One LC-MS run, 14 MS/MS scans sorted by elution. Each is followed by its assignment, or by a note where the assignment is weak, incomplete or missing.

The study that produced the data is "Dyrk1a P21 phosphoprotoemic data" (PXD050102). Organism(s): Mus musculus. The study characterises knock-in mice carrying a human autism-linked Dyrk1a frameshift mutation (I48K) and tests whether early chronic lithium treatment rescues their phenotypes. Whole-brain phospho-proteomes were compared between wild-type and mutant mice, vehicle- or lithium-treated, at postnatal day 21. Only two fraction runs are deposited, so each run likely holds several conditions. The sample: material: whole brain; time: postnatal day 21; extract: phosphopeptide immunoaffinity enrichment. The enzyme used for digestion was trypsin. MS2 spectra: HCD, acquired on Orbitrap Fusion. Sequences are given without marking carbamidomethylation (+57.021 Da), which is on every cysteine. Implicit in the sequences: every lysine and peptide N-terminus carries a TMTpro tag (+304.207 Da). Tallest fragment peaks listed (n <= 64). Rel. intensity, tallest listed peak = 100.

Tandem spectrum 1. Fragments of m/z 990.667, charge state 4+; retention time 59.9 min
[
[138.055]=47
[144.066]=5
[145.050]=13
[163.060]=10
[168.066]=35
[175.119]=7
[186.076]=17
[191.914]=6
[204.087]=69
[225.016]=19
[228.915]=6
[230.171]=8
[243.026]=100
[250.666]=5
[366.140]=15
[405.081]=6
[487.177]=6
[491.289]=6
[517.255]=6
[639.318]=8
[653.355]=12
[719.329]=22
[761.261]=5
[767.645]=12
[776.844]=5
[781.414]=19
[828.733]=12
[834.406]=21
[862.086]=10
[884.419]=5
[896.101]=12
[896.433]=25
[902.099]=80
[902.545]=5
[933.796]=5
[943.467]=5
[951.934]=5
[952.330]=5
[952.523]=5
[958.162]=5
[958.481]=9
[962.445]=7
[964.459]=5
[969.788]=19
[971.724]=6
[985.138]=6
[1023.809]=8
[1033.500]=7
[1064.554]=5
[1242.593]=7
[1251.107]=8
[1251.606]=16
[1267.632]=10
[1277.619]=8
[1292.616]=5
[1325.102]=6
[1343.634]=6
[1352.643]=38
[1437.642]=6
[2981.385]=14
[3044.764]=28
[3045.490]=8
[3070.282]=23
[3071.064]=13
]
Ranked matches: unknown

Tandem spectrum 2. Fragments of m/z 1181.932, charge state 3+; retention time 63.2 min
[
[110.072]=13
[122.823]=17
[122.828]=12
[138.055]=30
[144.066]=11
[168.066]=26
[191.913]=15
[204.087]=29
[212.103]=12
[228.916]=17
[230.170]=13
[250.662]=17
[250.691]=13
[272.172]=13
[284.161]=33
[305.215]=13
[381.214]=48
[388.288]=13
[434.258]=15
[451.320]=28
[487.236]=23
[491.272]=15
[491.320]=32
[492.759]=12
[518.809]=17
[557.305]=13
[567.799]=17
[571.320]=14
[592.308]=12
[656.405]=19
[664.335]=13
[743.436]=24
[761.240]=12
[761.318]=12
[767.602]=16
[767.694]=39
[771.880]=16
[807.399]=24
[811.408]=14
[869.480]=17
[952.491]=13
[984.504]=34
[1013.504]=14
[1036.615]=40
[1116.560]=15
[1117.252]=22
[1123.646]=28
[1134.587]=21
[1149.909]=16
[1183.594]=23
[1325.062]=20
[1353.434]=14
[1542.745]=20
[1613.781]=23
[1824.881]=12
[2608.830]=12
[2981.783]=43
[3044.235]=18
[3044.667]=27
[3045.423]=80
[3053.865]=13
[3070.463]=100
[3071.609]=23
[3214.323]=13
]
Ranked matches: not identified

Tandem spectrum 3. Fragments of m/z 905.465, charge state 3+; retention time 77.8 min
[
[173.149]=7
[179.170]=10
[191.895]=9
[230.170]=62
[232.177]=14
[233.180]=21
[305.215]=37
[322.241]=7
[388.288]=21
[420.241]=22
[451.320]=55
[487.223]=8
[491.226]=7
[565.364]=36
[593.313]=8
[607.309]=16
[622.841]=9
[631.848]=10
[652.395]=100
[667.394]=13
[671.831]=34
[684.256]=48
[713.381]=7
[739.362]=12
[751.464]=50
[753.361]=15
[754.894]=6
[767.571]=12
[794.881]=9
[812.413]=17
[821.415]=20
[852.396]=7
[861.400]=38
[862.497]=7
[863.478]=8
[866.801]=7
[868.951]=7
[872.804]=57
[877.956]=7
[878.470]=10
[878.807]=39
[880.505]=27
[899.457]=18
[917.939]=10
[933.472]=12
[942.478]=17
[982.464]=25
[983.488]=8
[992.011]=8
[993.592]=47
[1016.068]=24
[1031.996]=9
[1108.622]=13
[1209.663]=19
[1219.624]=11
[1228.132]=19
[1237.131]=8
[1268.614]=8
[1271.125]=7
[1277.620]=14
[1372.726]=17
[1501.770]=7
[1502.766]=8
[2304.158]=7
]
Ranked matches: not identified

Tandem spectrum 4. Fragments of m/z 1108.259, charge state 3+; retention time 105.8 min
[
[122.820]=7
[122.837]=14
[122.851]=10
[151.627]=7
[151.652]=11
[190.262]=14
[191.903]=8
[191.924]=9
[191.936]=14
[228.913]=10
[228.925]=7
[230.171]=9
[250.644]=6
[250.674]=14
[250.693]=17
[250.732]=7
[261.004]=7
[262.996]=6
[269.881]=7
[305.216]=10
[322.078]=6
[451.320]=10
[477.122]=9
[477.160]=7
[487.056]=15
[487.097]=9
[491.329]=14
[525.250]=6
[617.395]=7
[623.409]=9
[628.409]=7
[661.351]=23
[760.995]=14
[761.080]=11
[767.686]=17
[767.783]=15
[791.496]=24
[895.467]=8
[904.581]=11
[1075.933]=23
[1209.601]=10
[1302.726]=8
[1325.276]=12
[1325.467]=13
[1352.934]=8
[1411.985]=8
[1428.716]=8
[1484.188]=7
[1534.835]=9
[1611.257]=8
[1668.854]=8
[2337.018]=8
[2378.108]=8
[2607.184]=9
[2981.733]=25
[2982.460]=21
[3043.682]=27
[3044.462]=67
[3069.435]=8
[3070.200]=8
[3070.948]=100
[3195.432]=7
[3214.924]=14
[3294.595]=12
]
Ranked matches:
  EDTT[Phospho]TLEDSLVKGPEDIPAATK - 15%
  EDT[Phospho]TTLEDSLVKGPEDIPAATK - 15%
  EDTTTLEDS[Phospho]LVKGPEDIPAATK - 15%
  EDTTT[Phospho]LEDSLVKGPEDIPAATK - 10%
Explained peaks (best match): 791.50 -> y5 | 904.58 -> y6 | 451.32 -> y1 | 305.22 -> whole tag | 623.41 -> y3 | 1302.73 -> y10

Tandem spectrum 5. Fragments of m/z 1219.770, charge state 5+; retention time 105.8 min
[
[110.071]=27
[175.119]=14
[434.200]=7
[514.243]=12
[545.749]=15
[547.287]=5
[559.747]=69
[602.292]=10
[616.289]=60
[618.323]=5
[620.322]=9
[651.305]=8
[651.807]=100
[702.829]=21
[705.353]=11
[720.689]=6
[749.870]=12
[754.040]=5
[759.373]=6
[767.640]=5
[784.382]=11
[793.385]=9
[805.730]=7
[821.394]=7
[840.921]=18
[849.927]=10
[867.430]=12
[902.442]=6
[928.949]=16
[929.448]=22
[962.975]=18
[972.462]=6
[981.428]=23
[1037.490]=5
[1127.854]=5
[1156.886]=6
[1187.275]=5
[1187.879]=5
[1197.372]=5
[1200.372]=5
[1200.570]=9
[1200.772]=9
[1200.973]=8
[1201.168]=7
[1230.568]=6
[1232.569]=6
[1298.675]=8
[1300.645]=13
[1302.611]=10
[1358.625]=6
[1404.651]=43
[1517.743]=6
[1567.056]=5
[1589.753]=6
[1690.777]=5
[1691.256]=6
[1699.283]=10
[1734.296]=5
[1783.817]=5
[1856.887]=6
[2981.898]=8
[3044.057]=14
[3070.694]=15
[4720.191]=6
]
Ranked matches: none found

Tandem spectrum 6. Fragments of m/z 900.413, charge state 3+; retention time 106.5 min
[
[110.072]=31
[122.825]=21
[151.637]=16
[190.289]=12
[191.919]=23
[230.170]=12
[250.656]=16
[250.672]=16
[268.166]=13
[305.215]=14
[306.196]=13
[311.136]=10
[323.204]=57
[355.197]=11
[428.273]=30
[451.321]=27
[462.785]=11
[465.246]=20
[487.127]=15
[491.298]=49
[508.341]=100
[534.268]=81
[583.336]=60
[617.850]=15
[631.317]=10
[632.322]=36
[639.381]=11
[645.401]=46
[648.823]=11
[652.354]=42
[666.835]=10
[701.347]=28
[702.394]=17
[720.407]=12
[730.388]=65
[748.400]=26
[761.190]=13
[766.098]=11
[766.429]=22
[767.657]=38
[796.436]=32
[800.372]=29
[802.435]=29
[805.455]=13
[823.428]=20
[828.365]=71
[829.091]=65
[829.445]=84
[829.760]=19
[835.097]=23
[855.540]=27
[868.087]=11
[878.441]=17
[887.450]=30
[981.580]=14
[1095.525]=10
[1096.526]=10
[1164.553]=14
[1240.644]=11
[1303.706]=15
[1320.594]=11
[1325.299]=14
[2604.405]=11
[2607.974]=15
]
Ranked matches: none found

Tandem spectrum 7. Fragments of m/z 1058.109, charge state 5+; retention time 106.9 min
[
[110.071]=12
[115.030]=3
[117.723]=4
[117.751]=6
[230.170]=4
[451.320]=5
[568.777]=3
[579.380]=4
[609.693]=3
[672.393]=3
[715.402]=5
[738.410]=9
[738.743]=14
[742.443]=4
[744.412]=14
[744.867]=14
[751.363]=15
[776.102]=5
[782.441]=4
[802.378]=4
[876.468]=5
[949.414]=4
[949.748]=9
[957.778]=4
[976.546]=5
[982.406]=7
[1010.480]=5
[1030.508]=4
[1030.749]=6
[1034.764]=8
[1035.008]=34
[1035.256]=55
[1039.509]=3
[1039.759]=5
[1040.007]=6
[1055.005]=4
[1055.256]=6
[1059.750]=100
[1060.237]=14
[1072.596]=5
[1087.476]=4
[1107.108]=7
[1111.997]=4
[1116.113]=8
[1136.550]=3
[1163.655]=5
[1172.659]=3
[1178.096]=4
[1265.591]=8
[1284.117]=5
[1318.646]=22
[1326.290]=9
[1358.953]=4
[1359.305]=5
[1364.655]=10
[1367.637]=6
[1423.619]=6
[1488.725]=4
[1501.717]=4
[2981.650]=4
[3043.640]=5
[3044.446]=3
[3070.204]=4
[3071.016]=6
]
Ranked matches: unidentified

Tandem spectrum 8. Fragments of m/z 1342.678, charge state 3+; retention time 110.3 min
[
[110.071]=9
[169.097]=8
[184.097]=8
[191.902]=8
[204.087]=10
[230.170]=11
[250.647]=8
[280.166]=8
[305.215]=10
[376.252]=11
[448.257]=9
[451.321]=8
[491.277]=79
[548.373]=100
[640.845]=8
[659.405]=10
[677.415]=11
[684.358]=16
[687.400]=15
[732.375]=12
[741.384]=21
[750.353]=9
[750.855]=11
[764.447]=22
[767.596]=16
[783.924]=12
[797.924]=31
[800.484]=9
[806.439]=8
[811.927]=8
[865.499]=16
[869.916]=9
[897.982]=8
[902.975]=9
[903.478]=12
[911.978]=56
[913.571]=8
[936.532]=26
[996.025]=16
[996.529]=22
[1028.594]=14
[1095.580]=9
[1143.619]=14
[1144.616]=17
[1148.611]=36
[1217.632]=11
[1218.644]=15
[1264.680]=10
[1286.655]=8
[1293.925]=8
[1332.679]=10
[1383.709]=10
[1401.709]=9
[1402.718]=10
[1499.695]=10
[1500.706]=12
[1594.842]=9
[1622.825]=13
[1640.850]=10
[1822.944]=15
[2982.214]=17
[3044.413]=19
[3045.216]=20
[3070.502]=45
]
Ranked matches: unidentified

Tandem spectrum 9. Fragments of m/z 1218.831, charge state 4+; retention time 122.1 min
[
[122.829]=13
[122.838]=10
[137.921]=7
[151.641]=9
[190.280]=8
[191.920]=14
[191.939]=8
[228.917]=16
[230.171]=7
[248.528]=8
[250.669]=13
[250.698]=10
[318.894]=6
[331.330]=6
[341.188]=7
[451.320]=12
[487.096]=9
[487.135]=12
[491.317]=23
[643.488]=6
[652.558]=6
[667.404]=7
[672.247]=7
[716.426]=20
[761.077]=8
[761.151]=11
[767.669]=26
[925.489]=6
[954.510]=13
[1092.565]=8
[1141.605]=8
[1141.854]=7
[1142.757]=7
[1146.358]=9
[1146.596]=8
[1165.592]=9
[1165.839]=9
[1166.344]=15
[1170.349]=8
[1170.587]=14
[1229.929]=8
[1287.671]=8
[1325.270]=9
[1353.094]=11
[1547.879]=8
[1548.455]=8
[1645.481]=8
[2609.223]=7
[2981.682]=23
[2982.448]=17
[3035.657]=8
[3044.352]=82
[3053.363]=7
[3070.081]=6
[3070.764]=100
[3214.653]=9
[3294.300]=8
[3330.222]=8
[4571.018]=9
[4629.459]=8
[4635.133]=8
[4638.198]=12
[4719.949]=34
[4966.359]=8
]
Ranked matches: no reliable match

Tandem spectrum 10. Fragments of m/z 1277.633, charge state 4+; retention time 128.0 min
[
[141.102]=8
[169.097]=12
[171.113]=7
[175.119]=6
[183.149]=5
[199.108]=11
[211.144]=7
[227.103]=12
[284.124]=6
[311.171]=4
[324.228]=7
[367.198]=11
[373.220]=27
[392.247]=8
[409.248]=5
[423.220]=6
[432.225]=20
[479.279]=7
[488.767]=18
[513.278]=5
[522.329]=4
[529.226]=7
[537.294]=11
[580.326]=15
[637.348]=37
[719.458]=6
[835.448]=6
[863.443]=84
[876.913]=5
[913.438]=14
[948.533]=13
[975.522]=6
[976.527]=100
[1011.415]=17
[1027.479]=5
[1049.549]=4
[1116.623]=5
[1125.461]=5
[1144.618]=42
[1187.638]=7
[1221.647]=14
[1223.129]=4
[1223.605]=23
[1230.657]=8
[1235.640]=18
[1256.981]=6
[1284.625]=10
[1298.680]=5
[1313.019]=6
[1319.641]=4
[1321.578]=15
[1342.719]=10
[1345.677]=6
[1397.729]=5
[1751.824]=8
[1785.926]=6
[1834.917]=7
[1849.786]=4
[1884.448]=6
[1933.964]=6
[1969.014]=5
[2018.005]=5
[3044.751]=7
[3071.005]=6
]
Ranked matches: not identified

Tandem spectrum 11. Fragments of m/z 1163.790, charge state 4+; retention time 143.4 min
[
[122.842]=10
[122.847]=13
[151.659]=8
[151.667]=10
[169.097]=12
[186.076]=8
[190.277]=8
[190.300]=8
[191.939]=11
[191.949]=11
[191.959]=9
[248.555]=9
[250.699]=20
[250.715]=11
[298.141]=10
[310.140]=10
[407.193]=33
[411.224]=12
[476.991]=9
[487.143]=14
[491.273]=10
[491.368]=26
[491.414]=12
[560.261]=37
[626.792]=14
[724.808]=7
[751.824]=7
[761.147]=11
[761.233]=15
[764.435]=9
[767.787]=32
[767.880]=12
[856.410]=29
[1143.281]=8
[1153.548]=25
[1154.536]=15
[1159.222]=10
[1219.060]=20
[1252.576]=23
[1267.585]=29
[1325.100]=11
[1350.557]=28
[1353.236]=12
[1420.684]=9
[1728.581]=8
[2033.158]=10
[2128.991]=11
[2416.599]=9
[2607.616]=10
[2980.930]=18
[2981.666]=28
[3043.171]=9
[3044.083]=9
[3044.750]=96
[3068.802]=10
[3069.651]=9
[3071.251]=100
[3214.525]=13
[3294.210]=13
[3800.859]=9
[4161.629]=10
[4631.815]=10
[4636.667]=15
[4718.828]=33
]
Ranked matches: unknown

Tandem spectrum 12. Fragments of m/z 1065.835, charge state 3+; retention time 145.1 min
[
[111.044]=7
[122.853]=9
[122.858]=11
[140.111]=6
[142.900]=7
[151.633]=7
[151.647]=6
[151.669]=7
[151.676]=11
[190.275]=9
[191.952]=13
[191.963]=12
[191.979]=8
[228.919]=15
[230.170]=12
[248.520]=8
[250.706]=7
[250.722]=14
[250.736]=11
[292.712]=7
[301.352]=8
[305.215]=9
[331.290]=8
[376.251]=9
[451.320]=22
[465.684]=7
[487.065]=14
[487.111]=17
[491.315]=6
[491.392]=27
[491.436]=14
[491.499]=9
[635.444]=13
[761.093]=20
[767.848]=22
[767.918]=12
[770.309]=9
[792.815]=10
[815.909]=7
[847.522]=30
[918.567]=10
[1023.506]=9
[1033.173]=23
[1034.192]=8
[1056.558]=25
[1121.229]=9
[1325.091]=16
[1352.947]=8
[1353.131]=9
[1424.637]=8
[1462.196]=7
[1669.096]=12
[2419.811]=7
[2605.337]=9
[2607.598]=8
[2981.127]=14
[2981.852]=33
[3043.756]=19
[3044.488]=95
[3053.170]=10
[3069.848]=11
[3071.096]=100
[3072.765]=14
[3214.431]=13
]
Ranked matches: no confident match

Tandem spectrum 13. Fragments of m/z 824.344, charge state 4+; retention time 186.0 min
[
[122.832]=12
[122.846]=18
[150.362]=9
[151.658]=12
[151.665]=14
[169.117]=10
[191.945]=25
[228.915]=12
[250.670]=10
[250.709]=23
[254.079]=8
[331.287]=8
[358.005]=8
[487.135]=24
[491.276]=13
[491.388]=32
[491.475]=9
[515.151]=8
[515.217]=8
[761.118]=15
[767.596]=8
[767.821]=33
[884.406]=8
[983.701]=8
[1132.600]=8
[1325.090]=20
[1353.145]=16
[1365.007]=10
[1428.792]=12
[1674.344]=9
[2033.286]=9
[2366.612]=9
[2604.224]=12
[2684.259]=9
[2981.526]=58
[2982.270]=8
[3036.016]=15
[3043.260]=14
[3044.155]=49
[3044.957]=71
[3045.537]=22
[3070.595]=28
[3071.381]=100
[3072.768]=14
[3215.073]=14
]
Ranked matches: not identified

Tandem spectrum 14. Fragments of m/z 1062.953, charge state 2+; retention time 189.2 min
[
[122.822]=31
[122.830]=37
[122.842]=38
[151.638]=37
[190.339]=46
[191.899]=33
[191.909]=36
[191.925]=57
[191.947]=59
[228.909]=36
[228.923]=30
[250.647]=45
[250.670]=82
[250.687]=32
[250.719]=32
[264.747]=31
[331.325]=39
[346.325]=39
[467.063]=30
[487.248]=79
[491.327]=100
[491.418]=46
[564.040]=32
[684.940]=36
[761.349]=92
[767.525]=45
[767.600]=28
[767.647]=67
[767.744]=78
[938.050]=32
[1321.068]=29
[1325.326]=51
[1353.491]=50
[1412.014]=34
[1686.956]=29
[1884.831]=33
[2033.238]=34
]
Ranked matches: unidentified